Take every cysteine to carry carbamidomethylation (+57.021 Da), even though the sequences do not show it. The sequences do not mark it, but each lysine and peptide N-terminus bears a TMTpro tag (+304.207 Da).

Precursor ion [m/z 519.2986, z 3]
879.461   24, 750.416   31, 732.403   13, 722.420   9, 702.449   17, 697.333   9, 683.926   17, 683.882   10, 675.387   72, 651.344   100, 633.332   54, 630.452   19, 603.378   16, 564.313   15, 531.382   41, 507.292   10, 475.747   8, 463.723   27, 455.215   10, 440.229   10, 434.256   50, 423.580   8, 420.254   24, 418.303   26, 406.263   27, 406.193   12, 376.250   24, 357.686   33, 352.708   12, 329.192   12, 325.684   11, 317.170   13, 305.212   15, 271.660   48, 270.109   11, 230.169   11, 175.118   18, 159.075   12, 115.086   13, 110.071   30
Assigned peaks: y1 = 175.118; internal-PDG = 270.109; y5²⁺ = 271.660; tag ion = 305.212; y3 = 329.192; y7²⁺ = 357.686; y8-H2O²⁺ = 406.193; b1 = 418.303; y9-NH3²⁺ = 455.215; y9²⁺ = 463.723; b2 = 531.382; b3 = 630.452; y7-NH3 = 697.333
Peptide matches:
* LLVPDGDGRPGR | 99%
Modifications: only the fixed ones
Chemical formula: C61[13C]7H115N19[15N]2O20
Calculated monoisotopic mass: 1554.8803 Da
Explained intensity: 31%
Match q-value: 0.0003
Precursor neutral mass: 1554.874 Da
Order taken from the database: P4-D5, G6-D7, G8-R9, P10-G11

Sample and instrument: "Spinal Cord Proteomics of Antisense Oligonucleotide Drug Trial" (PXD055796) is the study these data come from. The origin of the sample is Homo sapiens. Conditions of this sample: run type: fraction series; material: spinal cord tissue; extract: high-pH reversed-phase peptide fraction; fraction: 87. Protein digestion was performed with trypsin. The instrument in this experiment was Orbitrap Astral; ions were fragmented by HCD.